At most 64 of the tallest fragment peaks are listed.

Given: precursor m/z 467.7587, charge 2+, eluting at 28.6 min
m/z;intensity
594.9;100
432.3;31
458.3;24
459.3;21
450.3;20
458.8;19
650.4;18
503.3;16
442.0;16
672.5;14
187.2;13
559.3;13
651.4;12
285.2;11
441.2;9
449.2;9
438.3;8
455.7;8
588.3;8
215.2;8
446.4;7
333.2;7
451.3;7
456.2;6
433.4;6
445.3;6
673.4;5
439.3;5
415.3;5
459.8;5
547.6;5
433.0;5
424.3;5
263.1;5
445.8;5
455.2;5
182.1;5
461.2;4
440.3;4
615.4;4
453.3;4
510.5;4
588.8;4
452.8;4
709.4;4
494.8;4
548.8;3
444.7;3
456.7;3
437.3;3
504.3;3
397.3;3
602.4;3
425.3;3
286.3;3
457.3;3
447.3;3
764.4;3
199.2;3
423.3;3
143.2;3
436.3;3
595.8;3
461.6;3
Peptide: [+57.0215]-LNFAVASR (good)
PTMs: carbamidomethylation on the N-terminus | Elemental formula: C41H67N13O12 | Theoretical neutral mass: 933.5032 Da | Mass error: -0.4 ppm | Cleavages seen: 4 of 7 | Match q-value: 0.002 | From protein: Protein disulfide-isomerase A3 (PDIA3, P30101) | Stretches of unproven order: F3-V5, S7-R8
Marked peaks: y(4)+ or b(3)+ (432.3), p-H2O++ (458.8), y(6)+ (650.4), y(5)+ or b(4)+ (503.3), b(2)+ (285.2), y(3)+ (333.2), b(6)+ (673.4), b(5)+ (602.4), y(7)+ (764.4), a(1)+ (143.2)

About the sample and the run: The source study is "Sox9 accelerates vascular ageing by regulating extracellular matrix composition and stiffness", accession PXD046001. Sample species: Homo sapiens. Sample details: strain: primary aortic vascular smooth muscle cells; material: decellularized extracellular matrix; genotype: Sox9 overexpression; treatment: EGFP-CMV-Sox9 adenovirus; cell state: young (early passage). The sample was digested using trypsin. The experiment used Orbitrap Fusion Lumos as its mass spectrometer. Fragments were measured at unit resolution, so match them within 0.5 m/z.